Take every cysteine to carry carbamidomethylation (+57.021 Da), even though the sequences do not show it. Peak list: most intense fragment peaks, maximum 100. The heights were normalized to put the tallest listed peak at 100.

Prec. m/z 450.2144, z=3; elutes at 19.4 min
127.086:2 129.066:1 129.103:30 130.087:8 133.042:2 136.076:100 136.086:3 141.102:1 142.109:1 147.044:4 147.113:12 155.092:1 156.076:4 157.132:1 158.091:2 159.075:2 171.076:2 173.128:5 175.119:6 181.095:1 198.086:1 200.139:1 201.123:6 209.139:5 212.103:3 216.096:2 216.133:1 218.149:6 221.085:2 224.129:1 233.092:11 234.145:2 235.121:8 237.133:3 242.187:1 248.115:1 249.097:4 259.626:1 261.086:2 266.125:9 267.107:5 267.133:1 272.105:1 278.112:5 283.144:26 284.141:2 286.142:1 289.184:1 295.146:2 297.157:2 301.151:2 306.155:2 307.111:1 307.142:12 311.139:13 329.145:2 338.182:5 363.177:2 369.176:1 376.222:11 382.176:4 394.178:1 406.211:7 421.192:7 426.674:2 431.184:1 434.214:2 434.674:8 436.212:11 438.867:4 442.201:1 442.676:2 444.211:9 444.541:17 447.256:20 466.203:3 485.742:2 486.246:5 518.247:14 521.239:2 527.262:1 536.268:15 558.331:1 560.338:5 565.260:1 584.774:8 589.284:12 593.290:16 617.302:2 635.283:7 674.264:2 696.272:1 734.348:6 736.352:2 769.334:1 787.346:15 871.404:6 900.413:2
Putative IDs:
  YNTVHVNDVCK [0.99]
Modifications: only the fixed ones
Bonds covered: 10 of 10
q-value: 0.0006
Protein match: NAD-dependent epimerase/dehydratase family protein (DDB_G0276473, Q86HU8)
Residues: 215-225
Species: Dictyostelium discoideum
Peaks accounted for: y1 (147.113) | y2 (307.142) | y3 (406.211) | y4 (521.239) | y5 (635.283) | y6 (734.348) | y7 (871.404) | y7^2+ (436.212) | y8^2+ (485.742) | y9^2+ (536.268) | y10^2+ (593.290) | b2 (278.112) | y1-H2O (129.103) | y1-NH3 (130.087) | y9-H2O^2+ (527.262) | y10-NH3^2+ (584.774) | b2-NH3 (261.086) | p-H2O^3+ (444.211) | p-NH3^3+ (444.541) | int TV-CO (173.128) | int NT-H2O (198.086) | int TV (201.123) | int VH-CO (209.139) | int NT (216.096) | int VH (237.133) | int VND (329.145) | int TVH (338.182) | int HVND (466.203) | imm(C(cam)) (133.042) | imm(Y) (136.076)
Probably co-isolated: IKEDEGDIASAAK [z=3] - y2 (218.149) | b2 (242.187) | y3 (289.184) | y4 (376.222) | y5 (447.256) | y6 (560.338) | b7 (787.346)

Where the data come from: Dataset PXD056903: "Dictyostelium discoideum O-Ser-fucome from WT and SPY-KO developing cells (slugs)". The sample was prepared from Dictyostelium discoideum. O-fucosylated proteins of Dictyostelium discoideum slugs were captured by immunoprecipitation with anti-O-Ser-fucose antibodies. Wild-type AX3 was compared with a spy knockout lacking the O-fucosyltransferase, using three biological replicates with three technical replicates each. Recorded for this sample: strain: AX3; genotype: wild type; treatment: immunoprecipitation with anti-O-Ser-fucose antibody; extract: anti-FOS immunoprecipitate. Enzymatic digestion was performed using trypsin. Instrument = Q Exactive Plus; fragmentation = HCD.